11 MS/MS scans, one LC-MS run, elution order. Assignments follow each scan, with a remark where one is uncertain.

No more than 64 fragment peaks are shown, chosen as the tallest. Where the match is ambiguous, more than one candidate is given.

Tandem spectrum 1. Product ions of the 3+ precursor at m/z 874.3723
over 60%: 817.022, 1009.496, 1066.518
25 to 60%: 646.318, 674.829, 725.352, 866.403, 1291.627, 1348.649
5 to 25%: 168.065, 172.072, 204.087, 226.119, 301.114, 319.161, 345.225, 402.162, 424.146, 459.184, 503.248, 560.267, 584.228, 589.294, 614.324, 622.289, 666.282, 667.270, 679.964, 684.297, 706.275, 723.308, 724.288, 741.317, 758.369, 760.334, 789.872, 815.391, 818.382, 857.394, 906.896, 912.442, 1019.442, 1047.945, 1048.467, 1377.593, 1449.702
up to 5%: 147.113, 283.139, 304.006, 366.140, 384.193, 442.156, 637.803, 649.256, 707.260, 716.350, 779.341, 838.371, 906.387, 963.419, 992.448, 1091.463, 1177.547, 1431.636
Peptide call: GDP(ox)GPSGP(ox)P(ox)GPP(ox)GEDGERGDDGEVGPR
Posterior probability: 35%
Runners-up: something unlisted, 65%
Peaks accounted for: {"y25^3+": 817.02, "y20^2+": 1019.44, "y21^2+": 1047.95, "y12^2+": 622.29, "b7": 584.23, "y6": 614.32, "y18^2+ isotope": 906.90, "y22^2+": 1091.46, "y18^2+": 906.39}

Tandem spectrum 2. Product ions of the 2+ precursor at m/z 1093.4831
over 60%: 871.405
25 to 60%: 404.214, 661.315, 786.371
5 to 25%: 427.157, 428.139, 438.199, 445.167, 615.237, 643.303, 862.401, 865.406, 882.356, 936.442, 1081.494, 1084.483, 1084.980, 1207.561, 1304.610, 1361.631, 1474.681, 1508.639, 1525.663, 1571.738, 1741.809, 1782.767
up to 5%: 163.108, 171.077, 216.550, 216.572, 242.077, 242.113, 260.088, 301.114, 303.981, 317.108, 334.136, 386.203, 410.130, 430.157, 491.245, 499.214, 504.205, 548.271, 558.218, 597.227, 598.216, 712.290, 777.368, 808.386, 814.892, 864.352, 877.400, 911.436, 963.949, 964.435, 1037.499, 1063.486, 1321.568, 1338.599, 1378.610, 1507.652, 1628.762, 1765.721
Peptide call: no reliable match

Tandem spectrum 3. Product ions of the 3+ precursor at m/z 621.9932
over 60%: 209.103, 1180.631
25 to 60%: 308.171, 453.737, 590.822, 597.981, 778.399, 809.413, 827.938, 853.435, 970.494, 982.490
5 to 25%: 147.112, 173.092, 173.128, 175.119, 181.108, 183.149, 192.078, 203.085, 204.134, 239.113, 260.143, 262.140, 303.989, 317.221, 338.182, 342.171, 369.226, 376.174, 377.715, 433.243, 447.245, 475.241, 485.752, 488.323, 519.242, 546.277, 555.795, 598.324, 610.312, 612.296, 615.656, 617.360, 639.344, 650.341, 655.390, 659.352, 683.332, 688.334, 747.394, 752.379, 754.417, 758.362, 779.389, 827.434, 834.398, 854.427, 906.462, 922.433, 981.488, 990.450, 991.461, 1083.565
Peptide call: AHVTHHPISEHEVTLR picked at isotope +1
Posterior probability: 99%
Peaks accounted for: {"b2": 209.10, "y10": 1180.63, "y10^2+": 590.82, "y14^2+": 827.94, "y8": 970.49, "y13^2+": 778.40, "b3": 308.17, "y15^3+": 597.98, "y11^2+": 659.35, "y6": 754.42, "b5": 546.28, "y6^2+": 377.72, "b6": 683.33, "y1": 175.12, "y5": 617.36, "int. HVTH": 475.24, "b8^2+": 447.25, "a2": 181.11, "y11-H2O^2+": 650.34, "b12^2+": 688.33, "y4": 488.32, "y8^2+": 485.75, "b14-H2O^2+": 779.39, "int. TH": 239.11, "int. THH": 376.17, "precursor-H2O^3+": 615.66, "y9": 1083.57, "int. HVT": 338.18, "b6^2+": 342.17}

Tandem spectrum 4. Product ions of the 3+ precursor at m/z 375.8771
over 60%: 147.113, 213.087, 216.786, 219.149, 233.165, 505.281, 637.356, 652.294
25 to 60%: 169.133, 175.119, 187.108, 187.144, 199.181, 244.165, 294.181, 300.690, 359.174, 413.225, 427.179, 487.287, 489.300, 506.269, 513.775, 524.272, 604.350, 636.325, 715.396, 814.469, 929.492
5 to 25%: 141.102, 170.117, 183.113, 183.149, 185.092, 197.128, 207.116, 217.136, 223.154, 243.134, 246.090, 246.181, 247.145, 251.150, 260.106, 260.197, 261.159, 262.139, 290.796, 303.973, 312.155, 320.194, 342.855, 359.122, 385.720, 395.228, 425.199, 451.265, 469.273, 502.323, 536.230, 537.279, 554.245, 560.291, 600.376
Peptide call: VPDVDIK(cm)GPK
Posterior probability: 70%
Runners-up: something unlisted, 30%
Peaks accounted for: {"y1": 147.11, "y5^2+": 300.69, "a2": 169.13, "int. PDVD": 427.18, "y9^2+": 513.78, "y8": 929.49, "y6": 715.40, "y4": 487.29, "y7": 814.47, "b7^2+": 413.23, "y2": 244.17, "b2": 197.13, "y5": 600.38, "y9^3+": 342.86, "b3": 312.16, "y4-H2O": 469.27}

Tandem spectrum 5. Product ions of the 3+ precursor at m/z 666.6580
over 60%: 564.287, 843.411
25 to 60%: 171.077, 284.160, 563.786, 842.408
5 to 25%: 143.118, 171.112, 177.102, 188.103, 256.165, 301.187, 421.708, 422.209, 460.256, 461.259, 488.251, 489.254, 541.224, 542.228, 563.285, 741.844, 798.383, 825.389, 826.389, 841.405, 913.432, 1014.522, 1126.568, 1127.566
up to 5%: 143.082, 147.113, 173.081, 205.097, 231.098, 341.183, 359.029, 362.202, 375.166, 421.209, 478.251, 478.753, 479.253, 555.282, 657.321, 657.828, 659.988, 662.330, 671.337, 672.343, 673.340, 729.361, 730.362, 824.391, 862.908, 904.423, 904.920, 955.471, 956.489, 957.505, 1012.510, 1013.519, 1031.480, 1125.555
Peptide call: AVTELGRQ(deam)DAEYWNSQK picked at isotope +2
Posterior probability: 30%
Runners-up: something unlisted, 70%
Peaks accounted for: {"y15^2+": 913.43, "a2": 143.12, "y6 isotope": 826.39, "y6": 825.39, "y13^2+": 798.38, "y12^2+": 741.84, "b2": 171.11, "y14^2+": 862.91, "y1": 147.11, "y15-NH3^2+": 904.92, "y5": 662.33, "precursor-H2O^3+": 659.99, "y3": 362.20, "y15-H2O^2+": 904.42}

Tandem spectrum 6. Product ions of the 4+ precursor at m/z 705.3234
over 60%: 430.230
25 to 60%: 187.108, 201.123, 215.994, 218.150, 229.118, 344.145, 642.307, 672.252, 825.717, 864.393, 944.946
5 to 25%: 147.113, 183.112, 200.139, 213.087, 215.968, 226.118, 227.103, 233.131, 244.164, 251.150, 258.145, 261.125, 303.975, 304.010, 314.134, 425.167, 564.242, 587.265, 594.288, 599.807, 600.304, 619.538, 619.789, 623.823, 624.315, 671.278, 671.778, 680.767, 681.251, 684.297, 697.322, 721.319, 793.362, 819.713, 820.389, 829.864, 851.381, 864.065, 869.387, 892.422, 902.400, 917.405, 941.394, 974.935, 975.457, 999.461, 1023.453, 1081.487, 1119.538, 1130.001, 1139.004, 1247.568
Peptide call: IDDPTDSK(cm)PEDWDKPEHIPDPDAK
Posterior probability: 70%
Runners-up: something unlisted, 30%
Peaks accounted for: {"y4": 430.23, "y2": 218.15, "y21^3+": 825.72, "b2": 229.12, "y16^2+": 944.95, "y6": 642.31, "b3": 344.15, "a2": 201.12, "y22^3+ isotope": 864.39, "y21^4+ isotope": 619.79, "y1": 147.11, "int. DP": 213.09, "int. PTDSK(cm)": 587.27, "y23^3+": 902.40, "int. DPT": 314.13, "y19^2+": 1139.00, "y19-H2O^2+": 1130.00, "y21^4+": 619.54, "y20^3+": 793.36, "int. HI": 251.15, "y11^2+": 623.82, "y22^3+": 864.07, "int. PE": 227.10, "int. PDPD": 425.17, "y2-H2O": 200.14}

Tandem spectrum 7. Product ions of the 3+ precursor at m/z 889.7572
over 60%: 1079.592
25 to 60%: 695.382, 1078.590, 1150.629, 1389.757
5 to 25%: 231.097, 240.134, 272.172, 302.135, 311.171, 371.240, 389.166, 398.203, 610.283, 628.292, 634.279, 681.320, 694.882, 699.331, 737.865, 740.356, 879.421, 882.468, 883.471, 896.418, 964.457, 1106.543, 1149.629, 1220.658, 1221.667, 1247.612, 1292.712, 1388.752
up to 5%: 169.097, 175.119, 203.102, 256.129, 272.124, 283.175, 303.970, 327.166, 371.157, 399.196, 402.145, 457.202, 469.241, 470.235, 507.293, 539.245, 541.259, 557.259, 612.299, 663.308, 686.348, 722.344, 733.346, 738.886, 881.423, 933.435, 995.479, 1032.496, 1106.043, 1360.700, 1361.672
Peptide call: DGVGQP(ox)GLP(ox)GP(ox)P(ox)GP(ox)P(ox)GPVVYVSEQDR
Posterior probability: 30%
Runners-up: something unlisted, 70%
Peaks accounted for: {"y18^2+": 964.46, "y16^2+": 879.42, "y7": 896.42, "b8": 740.36, "y13^2+": 737.87, "y5": 634.28, "y21^2+ isotope": 1106.54, "y6": 733.35, "b5": 457.20, "y21^2+": 1106.04, "y1": 175.12, "y8": 995.48, "b3": 272.12, "y12": 1361.67, "b8-H2O": 722.34}

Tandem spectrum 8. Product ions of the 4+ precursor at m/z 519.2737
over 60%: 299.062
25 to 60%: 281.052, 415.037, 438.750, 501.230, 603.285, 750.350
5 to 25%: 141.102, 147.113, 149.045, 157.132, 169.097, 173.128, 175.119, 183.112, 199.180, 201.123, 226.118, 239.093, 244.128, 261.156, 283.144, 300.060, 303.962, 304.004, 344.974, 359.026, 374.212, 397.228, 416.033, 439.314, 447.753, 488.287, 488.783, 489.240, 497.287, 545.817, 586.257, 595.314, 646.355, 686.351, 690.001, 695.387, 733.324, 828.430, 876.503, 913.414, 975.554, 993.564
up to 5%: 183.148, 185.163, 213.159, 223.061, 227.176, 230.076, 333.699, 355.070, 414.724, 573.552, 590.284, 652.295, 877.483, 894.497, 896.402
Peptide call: K(cm)VTHAVVTVPAYFNDAQR
Posterior probability: 70%
Runners-up: something unlisted, 30%
Peaks accounted for: {"y5": 603.29, "b8-H2O^2+": 438.75, "y6": 750.35, "y3": 374.21, "b8-H2O": 876.50, "b9-H2O^2+": 488.29, "y4": 489.24, "b9-NH3^2+": 488.78, "b9": 993.56, "b9-H2O": 975.55, "b8^2+": 447.75, "y1": 175.12, "b9^2+": 497.29, "y7": 913.41, "b10^2+": 545.82, "y6-NH3": 733.32, "b5": 595.31, "y5-NH3": 586.26, "b7^2+": 397.23, "b8": 894.50, "b8-NH3": 877.48, "y7-NH3": 896.40}

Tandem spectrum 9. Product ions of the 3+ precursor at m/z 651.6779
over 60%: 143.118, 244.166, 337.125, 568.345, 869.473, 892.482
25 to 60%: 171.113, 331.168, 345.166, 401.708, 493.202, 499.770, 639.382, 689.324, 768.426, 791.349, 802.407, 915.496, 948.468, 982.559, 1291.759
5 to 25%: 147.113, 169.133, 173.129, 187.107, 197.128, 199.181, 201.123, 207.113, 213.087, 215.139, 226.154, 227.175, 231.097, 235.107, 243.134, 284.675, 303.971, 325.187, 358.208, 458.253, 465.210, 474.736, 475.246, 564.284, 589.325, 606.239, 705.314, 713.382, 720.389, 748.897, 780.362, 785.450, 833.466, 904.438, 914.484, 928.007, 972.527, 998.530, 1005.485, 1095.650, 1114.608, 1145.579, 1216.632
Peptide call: VDIEAPDVSLEGPEGK(cam)LK
Posterior probability: 35%
Runners-up: something unlisted, 65%
Peaks accounted for: {"y7-NH3": 768.43, "y1": 147.11, "y13^2+": 713.38, "y7": 785.45, "y14^2+": 748.90, "y8": 914.48, "y10": 1114.61, "a2": 187.11}

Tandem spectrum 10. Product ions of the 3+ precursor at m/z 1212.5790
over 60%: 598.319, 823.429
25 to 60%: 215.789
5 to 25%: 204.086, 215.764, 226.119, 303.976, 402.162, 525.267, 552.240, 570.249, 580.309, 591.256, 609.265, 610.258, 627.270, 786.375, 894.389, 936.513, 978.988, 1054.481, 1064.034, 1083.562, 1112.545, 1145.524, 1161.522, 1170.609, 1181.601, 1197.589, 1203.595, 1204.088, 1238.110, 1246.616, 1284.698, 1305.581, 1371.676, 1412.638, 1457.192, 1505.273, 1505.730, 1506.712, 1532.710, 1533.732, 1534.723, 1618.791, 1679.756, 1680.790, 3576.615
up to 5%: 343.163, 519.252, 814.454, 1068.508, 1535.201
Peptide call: TGDAGPAGPP(ox)GP(ox)PGPPGPP(ox)GPPSGGYDLSFLPQPPQEK
Posterior probability: 15%
Runners-up: TGDAGPAGP(ox)PGPP(ox)GPPGPP(ox)GPPSGGYDLSFLPQPPQEK, 15%; TGDAGPAGP(ox)PGPPGPP(ox)GPP(ox)GPPSGGYDLSFLPQPPQEK, 10%; something unlisted, 60%
The peaks do not settle the modification site.
Peaks accounted for for the leading candidate: {"y5": 598.32, "y7": 823.43, "b8-H2O": 609.27, "y18^2+": 978.99, "y8": 936.51, "b8": 627.27, "y31^2+": 1533.73, "y10": 1170.61, "b17": 1412.64, "b7-H2O": 552.24, "y21^2+": 1112.55, "b14": 1161.52, "b7": 570.25, "int. PQ": 226.12, "y14": 1618.79, "b11": 894.39, "y9": 1083.56, "y27^2+": 1371.68, "b20": 1679.76, "y5-H2O": 580.31, "y24^2+": 1238.11, "b5": 402.16, "y20^2+": 1064.03, "int. P(ox)PGPPG": 519.25}

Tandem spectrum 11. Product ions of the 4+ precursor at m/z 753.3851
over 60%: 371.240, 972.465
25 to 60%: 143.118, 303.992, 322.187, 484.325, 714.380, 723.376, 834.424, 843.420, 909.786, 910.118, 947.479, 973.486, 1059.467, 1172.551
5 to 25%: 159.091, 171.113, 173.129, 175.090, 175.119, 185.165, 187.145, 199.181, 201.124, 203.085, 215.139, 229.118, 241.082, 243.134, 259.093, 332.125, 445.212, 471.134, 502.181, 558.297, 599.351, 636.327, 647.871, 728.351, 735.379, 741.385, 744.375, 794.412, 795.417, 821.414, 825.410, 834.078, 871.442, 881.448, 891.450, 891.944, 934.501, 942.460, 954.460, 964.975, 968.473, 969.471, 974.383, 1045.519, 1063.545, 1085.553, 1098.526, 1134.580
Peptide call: AVIDLNNRWFN(deam)GQPIHAELSPVTDFR
Posterior probability: 50%
Runners-up: AVIDLNNRWFNGQ(deam)PIHAELSPVTDFR, 50%
The peaks do not settle the modification site.
Peaks accounted for for the leading candidate: {"y23^3+ isotope": 910.12, "a2": 143.12, "y24^3+": 947.48, "y2": 322.19, "y23^3+": 909.79, "b7-NH3": 723.38, "immonium W": 159.09, "b2": 171.11, "y1": 175.12, "y9": 1063.55, "y22^3+": 871.44, "y13^2+": 741.39, "y16^2+ isotope": 891.94, "y7": 821.41, "y10": 1134.58, "y9-H2O": 1045.52, "y11^2+": 636.33, "y16^2+": 891.45, "y15-NH3^2+": 825.41, "y17^2+": 964.98, "y8": 934.50}

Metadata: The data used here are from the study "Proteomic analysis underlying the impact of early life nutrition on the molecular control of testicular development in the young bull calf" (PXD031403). The biological material was derived from Bos taurus. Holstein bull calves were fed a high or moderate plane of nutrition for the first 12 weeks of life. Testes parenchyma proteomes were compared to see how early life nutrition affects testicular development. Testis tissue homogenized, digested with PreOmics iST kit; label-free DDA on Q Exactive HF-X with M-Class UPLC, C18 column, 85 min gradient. Conditions of this sample: material: testes parenchyma. Proteins were digested with trypsin. Fragmentation used: HCD.